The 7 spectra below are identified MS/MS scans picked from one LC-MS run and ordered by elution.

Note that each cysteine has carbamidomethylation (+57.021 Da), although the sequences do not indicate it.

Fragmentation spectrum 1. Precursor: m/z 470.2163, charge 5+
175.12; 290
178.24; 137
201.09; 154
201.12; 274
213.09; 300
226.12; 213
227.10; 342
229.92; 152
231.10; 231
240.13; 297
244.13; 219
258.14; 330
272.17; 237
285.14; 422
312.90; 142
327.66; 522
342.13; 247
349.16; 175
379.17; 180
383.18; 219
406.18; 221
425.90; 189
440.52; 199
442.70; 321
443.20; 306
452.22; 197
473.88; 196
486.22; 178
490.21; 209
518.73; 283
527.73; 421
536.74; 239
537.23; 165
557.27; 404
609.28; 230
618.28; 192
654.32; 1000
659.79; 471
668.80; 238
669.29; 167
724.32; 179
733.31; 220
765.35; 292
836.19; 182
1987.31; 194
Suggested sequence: FHNHPNHSTYTEVEPSGHEK
Confidence in the match: 90%
Mods: none | Matched intensity: 59% | Cleavages seen: 9 of 19 | Protein match: Plexin domain-containing protein 1 (Plxdc1, Q91ZV7) | Residues the ladder does not order: F1-H2, N3-H7, V13-E14, S16-K20
Fragment assignments: 213.09 = internal TE-18, 227.10 = internal EP, 231.10 = internal TE, 258.14 = y2-18, 285.14 = b2, 327.66 = y6^2+, 349.16 = internal NHP, 383.18 = y7-18^2+, 442.70 = b7^2+, 452.22 = y4-18, 486.22 = b8^2+, 527.73 = b9-18^2+, 536.74 = b9^2+, 557.27 = y5, 609.28 = b10-18^2+, 618.28 = b10^2+, 654.32 = y6, 659.79 = b11-18^2+, 668.80 = b11^2+, 724.32 = b12-18^2+, 733.31 = b12^2+, 765.35 = y7-18

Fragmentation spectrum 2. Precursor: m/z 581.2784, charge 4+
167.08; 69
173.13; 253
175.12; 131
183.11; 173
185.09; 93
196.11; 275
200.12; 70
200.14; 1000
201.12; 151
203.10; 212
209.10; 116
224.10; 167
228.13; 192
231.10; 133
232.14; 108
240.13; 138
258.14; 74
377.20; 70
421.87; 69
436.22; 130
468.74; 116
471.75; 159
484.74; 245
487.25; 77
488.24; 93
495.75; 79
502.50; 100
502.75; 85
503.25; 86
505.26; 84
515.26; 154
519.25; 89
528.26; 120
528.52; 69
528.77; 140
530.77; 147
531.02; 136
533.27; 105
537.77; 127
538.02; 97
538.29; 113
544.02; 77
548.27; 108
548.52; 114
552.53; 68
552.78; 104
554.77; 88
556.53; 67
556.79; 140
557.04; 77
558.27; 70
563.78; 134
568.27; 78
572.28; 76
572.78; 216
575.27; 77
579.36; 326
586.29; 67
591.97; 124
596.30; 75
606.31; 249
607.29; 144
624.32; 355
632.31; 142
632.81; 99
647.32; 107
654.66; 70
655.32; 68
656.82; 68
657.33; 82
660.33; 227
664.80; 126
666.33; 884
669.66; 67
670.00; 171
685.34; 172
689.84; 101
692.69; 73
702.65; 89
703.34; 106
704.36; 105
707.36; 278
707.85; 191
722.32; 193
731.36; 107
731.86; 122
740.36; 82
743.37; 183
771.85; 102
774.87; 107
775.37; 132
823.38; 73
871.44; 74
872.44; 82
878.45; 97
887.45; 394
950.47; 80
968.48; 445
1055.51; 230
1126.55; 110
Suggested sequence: NLGS(ph)PPKSPTHASPQHTQTEK
Confidence in the match: 90%
Also possible: NLGSPPKS(ph)PTHASPQHTQTEK, probability 5%
Mods: phosphorylation on S4 | Matched intensity: 39% | Cleavages seen: 14 of 20 | Protein match: Bridge-like lipid transfer protein family member 3B (Bltp3b, A2RSJ4) | Residues the ladder does not order: N1-L2, G3-S4, P6-K7, P9-T10, T19-K21
Fragment assignments under the best match: 200.14 = a2, 228.13 = b2, 258.14 = y2-18, 377.20 = y3, 421.87 = y11^3+, 436.22 = y7^2+, 484.74 = y8^2+, 487.25 = y4-18, 488.24 = y4-17, 505.26 = y4, 519.25 = y9-18^2+, 528.26 = y9^2+, 528.77 = y9^2+ iso1, 554.77 = y10-18^2+, 556.79 = parent-98^4+, 557.04 = parent-98^4+ iso1, 563.78 = y10^2+, 591.97 = y16^3+, 606.31 = y5, 624.32 = y17^3+, 632.31 = y11^2+, 731.36 = y13^2+, 731.86 = y13^2+ iso1, 743.37 = y6, 774.87 = y14^2+, 871.44 = y7, 872.44 = y7 iso1, 878.45 = y16-18^2+, 887.45 = y16^2+, 950.47 = y8-18, 968.48 = y8, 1055.51 = y9, 1126.55 = y10

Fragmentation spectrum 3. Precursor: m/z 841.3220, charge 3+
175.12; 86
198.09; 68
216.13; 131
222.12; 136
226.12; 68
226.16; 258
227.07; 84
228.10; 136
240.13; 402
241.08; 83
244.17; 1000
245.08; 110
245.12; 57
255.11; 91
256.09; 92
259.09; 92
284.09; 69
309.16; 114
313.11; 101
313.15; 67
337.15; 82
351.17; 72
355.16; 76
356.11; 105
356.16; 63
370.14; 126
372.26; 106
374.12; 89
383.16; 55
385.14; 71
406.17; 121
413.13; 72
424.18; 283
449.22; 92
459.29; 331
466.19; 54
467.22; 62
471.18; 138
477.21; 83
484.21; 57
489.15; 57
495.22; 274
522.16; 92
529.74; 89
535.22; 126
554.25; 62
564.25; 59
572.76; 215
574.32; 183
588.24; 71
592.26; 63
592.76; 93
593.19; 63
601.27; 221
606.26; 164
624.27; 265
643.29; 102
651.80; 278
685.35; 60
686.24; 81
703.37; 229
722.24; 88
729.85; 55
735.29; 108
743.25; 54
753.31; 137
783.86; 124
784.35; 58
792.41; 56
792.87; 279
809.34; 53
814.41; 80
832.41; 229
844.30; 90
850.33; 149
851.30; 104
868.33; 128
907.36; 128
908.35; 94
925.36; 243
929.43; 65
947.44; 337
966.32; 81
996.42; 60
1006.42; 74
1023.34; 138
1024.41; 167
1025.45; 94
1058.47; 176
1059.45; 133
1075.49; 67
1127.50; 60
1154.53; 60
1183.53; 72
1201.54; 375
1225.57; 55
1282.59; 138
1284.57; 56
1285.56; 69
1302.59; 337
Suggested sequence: (pyro)-QKS(ph)DAEEDGVTGS(ph)QDEEDSKPK
Confidence in the match: 99%
Mods: cyclisation to pyroglutamate on the N-terminus, phosphorylation on S3 and phosphorylation on S13 | Matched intensity: 60% | Cleavages seen: 13 of 21 | Protein match: Calnexin (Canx, P35564) | Residues the ladder does not order: Q1-K2, S3-D4, A5-E6, E7-D8, V10-S13, P21-K22
Fragment assignments: 216.13 = internal SK, 222.12 = b2-18, 226.16 = y2-18, 227.07 = internal ED-18, 240.13 = b2, 241.08 = internal EE-18, 244.17 = y2, 245.08 = internal ED, 259.09 = internal EE, 309.16 = b3-98, 356.11 = internal EED-18, 372.26 = y3, 374.12 = internal EED, 424.18 = b4-98, 459.29 = y4, 489.15 = internal DEED, 495.22 = b5-98, 522.16 = b4, 529.74 = y9-17^2+, 572.76 = y10-98^2+, 574.32 = y5, 601.27 = y11-98^2+, 624.27 = b6-98, 651.80 = y12-98^2+, 685.35 = y6-18, 703.37 = y6, 722.24 = b6, 729.85 = y14-98^2+, 753.31 = b7-98, 814.41 = y7-18, 832.41 = y7, 868.33 = b8-98, 925.36 = b9-98, 929.43 = y8-18, 947.44 = y8, 966.32 = b8, 1023.34 = b9, 1058.47 = y9-17, 1075.49 = y9, 1201.54 = y11-98, 1302.59 = y12-98

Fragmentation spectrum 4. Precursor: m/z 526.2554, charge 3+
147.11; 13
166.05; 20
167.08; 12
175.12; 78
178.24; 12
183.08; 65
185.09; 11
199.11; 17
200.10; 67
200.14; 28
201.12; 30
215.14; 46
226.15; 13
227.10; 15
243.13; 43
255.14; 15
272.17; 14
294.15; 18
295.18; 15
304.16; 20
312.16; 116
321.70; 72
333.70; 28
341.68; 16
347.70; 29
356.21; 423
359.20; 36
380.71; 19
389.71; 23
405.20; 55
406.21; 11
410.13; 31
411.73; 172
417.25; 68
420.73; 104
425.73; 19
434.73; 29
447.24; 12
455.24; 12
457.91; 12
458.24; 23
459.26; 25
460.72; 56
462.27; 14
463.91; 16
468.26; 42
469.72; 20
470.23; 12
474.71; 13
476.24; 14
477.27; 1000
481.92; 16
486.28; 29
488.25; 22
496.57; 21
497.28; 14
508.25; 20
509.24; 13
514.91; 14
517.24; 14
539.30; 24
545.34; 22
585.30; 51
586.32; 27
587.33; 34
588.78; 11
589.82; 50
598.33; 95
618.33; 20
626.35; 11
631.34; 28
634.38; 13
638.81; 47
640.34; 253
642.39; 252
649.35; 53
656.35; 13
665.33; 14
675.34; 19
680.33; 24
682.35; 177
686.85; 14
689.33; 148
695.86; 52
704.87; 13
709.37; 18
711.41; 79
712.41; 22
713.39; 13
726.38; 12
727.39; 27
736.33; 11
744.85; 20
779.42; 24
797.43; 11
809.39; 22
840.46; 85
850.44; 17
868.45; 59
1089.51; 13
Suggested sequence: AQTTARVS(ph)PPESPR
Confidence in the match: 98%
Mods: phosphorylation on S8 | Matched intensity: 23% | Cleavages seen: 9 of 13 | Residues the ladder does not order: A1-Q2, T4-R6, V7-S8
Fragment assignments: 175.12 = y1, 183.08 = b2-17, 200.10 = b2, 255.14 = y2-17, 272.17 = y2, 341.68 = y6^2+, 359.20 = y3, 425.73 = y8-98^2+, 474.71 = y8^2+, 488.25 = y4, 539.30 = y10-98^2+, 585.30 = y5, 589.82 = y11-98^2+, 638.81 = y11^2+, 640.34 = y12-98^2+, 665.33 = y6-17, 680.33 = y12-18^2+, 682.35 = y6, 689.33 = y12^2+, 744.85 = y13-17^2+, 797.43 = b8-98, 850.44 = y8-98, 1089.51 = b10

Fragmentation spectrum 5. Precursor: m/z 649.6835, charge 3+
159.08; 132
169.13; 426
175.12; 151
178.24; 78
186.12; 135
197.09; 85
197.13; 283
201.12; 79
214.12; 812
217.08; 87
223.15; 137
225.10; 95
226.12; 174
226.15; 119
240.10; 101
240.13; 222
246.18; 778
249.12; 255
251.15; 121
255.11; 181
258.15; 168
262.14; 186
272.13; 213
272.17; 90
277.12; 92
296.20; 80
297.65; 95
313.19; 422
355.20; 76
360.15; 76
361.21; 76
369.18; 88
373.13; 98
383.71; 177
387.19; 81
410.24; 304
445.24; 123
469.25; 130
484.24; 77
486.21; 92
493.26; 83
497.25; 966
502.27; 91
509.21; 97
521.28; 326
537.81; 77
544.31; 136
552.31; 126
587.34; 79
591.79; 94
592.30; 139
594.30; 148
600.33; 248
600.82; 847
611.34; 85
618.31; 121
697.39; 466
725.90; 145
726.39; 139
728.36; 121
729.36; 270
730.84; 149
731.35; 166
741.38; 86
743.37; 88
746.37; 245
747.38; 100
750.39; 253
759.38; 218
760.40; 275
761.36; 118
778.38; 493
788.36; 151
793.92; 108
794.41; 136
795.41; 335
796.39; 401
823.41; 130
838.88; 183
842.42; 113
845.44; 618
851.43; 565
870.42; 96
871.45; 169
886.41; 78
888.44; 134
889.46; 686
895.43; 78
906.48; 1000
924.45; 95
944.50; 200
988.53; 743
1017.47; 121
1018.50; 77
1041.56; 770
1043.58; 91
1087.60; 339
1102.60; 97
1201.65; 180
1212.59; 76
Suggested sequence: DRPQPPSKPVVQQEDVK
Confidence in the match: 99%
Mods: none | Matched intensity: 48% | Cleavages seen: 13 of 16 | Protein match: Protein sidekick-2 (Sdk2, Q6V4S5) | Residues the ladder does not order: P6-S7, Q13-E14, V16-K17
Fragment assignments: 169.13 = internal PV-28, 197.13 = internal PV, 226.12 = internal PQ, 226.15 = internal KP, 246.18 = y2, 249.12 = b4^2+, 255.11 = b2-17, 272.13 = b2, 296.20 = internal PVV, 297.65 = b5^2+, 313.19 = internal PSK, 361.21 = y3, 369.18 = b3, 373.13 = internal QED, 410.24 = internal PPSK, 469.25 = a4, 493.26 = b9-18^2+, 497.25 = b4, 502.27 = b9^2+, 521.28 = y9^2+, 552.31 = internal PVVQQ, 594.30 = b5, 611.34 = y16^3+, 618.31 = y5, 725.90 = y13^2+, 728.36 = y6-18, 746.37 = y6, 750.39 = a7, 761.36 = b7-17, 778.38 = b7, 793.92 = b14^2+, 842.42 = b15-18^2+, 845.44 = y7, 851.43 = b15^2+, 906.48 = b8, 944.50 = y8, 1041.56 = y9, 1102.60 = b10

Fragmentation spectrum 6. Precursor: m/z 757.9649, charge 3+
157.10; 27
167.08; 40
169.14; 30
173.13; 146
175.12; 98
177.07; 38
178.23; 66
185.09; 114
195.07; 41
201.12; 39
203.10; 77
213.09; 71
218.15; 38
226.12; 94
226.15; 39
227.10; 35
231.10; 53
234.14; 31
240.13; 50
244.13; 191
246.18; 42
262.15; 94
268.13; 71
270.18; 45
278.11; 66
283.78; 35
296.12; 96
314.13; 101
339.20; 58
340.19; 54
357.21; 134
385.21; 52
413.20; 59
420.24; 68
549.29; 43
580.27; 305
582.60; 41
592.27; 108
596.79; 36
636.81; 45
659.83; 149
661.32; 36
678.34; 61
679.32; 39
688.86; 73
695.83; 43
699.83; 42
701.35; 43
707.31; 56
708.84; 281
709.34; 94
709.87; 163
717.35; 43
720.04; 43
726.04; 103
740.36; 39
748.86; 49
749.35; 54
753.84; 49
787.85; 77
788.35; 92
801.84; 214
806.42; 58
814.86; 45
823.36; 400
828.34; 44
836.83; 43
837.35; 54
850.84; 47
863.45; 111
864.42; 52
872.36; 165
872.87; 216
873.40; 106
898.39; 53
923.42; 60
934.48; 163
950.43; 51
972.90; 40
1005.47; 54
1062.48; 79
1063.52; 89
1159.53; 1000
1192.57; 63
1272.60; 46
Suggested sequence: ETTVAS(ph)DS(ph)EEEAGKEESSVK
Confidence in the match: 98%
Mods: phosphorylation on S6 and phosphorylation on S8 | Matched intensity: 18% | Cleavages seen: 11 of 19 | Protein match: Protein IWS1 homolog (Iws1, Q8C1D8) | Residues the ladder does not order: E1-T2, T3-S8, V19-K20
Fragment assignments: 203.10 = a2, 213.09 = b2-18, 231.10 = b2, 246.18 = y2, 314.13 = b3-18, 413.20 = b4-18, 420.24 = y4, 549.29 = y5, 596.79 = y11^2+, 661.32 = y12^2+, 678.34 = y6, 695.83 = y13-98^2+, 806.42 = y7, 836.83 = y15-98^2+, 863.45 = y8, 872.36 = y16-98^2+, 934.48 = y9, 1063.52 = y10, 1192.57 = y11

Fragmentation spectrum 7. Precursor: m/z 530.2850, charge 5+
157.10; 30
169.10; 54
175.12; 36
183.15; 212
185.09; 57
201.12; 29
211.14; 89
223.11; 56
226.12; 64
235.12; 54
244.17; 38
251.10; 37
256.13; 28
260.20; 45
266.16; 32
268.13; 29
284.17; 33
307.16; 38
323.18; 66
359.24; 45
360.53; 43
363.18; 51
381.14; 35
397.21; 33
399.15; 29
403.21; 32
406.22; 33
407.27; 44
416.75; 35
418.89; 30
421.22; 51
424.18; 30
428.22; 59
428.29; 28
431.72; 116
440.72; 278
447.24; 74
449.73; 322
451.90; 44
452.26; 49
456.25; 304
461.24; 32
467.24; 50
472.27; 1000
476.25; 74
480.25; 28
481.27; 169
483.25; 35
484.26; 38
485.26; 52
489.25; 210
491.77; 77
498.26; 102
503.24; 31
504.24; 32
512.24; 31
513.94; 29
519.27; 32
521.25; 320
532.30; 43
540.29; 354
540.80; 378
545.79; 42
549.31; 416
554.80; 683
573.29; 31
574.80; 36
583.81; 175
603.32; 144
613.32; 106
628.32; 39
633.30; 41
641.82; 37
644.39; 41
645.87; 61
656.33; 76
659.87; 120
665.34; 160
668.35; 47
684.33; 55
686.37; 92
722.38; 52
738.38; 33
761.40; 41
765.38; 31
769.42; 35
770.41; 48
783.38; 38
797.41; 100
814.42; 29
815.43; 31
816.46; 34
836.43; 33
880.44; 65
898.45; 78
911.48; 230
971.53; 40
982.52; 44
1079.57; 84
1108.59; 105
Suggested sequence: HPLHQPTSPLPLYSPAPQHPPAHK
Confidence in the match: 99%
Mods: none | Matched intensity: 65% | Cleavages seen: 18 of 23 | Protein match: IQ motif and SEC7 domain-containing protein 2 (Iqsec2, Q5DU25) | Residues the ladder does not order: H1-P2, L3-H4, P6-T7, P21-A22, H23-K24
Fragment assignments: 157.10 = internal SP-28, 169.10 = internal PA, 183.15 = internal PL-28, 185.09 = internal SP, 211.14 = internal PL, 223.11 = internal YS-28, 226.12 = internal QP, 235.12 = b2, 251.10 = internal YS, 256.13 = internal SPA, 284.17 = y2, 307.16 = b5^2+, 360.53 = y10^3+, 363.18 = internal HQP, 397.21 = b7-18^2+, 403.21 = internal HPPA, 406.22 = b7^2+, 440.72 = b8-18^2+, 449.73 = b8^2+, 452.26 = y4, 456.25 = y8^2+, 461.24 = internal PLYS, 483.25 = y9-17^2+, 485.26 = b4, 489.25 = b9-18^2+, 491.77 = y9^2+, 498.26 = b9^2+, 513.94 = y14^3+, 540.29 = y10^2+, 540.80 = y10^2+ iso1, 545.79 = b10-18^2+, 549.31 = y5, 554.80 = b10^2+, 574.80 = y11-18^2+, 583.81 = y11^2+, 603.32 = b11^2+, 613.32 = b5, 628.32 = internal PAPQHP, 656.33 = y12-18^2+, 659.87 = b12^2+, 665.34 = y12^2+, 686.37 = y6, 761.40 = y14-18^2+, 770.41 = y14^2+, 797.41 = y7-17, 814.42 = y7, 815.43 = y7 iso1, 880.44 = b8-18, 898.45 = b8, 911.48 = y8, 982.52 = y9, 1079.57 = y10, 1108.59 = b10

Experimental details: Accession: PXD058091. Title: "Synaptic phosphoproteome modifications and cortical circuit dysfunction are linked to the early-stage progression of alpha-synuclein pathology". Sample from Mus musculus. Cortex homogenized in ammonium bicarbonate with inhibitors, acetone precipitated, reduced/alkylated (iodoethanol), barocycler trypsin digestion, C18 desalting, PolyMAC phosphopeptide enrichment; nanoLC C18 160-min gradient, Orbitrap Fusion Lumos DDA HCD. Recorded for this sample: strain: C57; material: sensorimotor cortex homogenate; treatment: alpha-synuclein preformed fibrils; time: 3 months post-injection; extract: phosphopeptide enrichment (PolyMAC). The protease here was trypsin. Instrument = Orbitrap Fusion Lumos; fragmentation = HCD.